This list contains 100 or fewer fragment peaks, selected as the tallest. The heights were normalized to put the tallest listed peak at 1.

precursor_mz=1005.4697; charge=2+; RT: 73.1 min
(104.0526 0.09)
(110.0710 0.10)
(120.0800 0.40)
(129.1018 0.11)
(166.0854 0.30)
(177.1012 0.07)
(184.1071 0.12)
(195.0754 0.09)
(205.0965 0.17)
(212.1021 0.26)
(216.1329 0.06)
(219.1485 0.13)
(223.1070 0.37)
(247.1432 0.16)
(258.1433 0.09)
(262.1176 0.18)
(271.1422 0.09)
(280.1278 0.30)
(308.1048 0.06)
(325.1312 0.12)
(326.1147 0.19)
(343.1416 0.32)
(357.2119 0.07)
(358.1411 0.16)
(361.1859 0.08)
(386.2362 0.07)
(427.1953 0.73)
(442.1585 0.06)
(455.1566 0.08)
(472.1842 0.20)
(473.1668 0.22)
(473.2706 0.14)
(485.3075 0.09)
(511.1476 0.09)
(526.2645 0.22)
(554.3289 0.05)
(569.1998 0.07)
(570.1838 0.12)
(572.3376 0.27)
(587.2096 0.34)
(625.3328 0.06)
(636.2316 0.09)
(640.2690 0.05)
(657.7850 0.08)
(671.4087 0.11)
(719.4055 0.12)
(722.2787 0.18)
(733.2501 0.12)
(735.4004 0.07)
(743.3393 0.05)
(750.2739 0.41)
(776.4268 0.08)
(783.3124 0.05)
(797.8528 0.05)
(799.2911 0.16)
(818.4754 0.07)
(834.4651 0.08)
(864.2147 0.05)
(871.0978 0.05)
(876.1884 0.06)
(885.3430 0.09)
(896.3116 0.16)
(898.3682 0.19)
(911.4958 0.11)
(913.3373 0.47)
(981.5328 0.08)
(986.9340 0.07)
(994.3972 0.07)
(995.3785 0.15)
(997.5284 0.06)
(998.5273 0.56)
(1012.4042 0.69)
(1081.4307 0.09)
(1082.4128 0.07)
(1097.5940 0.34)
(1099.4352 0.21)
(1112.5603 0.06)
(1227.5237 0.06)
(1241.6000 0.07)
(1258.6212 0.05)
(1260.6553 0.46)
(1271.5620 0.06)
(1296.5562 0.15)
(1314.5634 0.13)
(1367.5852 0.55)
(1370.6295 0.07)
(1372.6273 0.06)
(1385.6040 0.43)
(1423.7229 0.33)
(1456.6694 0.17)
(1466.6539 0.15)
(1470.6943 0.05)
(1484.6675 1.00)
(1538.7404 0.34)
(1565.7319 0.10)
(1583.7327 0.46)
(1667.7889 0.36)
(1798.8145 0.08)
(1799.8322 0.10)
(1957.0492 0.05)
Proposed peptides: {"NPMEDYYVSKSAVVFGGF": "99%"}
Modified residues: none
Monoisotopic mass: 2008.9241 Da
Mass error: +0.4 ppm
Bond coverage: 16 of 17
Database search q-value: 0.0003
From protein: Metal cation symporter ZIP14 (SLC39A14, A5D7L5)
Location: 212-229
Observed mass: 2008.925 Da
Order taken from the database: N1-P2
Fragment assignments: 1484.6675 [b13]; 427.1953 [y4]; 1012.4042 [b8]; 998.5273 [y10]; 1367.5852 [b12-H2O]; 913.3373 [b7]; 1583.7327 [b14]; 1260.6553 [y12]; 1385.6040 [b12]; 750.2739 [b6]; 120.0800 [Imm-F]; 223.1070 [y2]; 1667.7889 [y15]; 587.2096 [b5]; 1097.5940 [y11]; 1538.7404 [y14]; 1423.7229 [y13]; 343.1416 [b3]; 280.1278 [y3]; 166.0854 [y1]; 212.1021 [b2]; 473.1668 [int. PMED]; 526.2645 [y5]; 1099.4352 [b9]; 472.1842 [b4]; 326.1147 [b3-NH3]; 722.2787 [a6]; 262.1176 [y3-H2O]; 1456.6694 [a13]; 205.0965 [y2-H2O]; 358.1411 [int. PME]; 799.2911 [int. PMEDYY]; 896.3116 [b7-NH3]; 247.1432 [int. VF]; 1466.6539 [b13-H2O]; 1296.5562 [b11-H2O]; 995.3785 [b8-NH3]; 219.1485 [int. VF-CO]; 1314.5634 [b11]; 325.1312 [b3-H2O]; 570.1838 [b5-NH3]; 184.1071 [a2]; 733.2501 [b6-NH3]; 911.4958 [y9]; 1799.8322 [y16 M+1]; 1565.7319 [b14-H2O]; 636.2316 [int. PMEDY]; 195.0754 [b2-NH3]; 104.0526 [Imm-M]; 258.1433 [int. SAV]; 1081.4307 [b9-H2O]; 885.3430 [a7]; 455.1566 [b4-NH3]; 657.7850 [b11^2+]; 1798.8145 [y16]; 361.1859 [int. VFGG]; 357.2119 [int. SAVV]; 569.1998 [b5-H2O]; 386.2362 [int. KSAV]; 994.3972 [b8-H2O]; 1082.4128 [b9-NH3]; 1227.5237 [b10]; 625.3328 [y6]; 442.1585 [int. DYY]; 216.1329 [int. SK]

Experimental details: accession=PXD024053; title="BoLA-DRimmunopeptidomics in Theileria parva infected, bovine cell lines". The sample under study is from Bos taurus. These are peptides measured without any protease digest.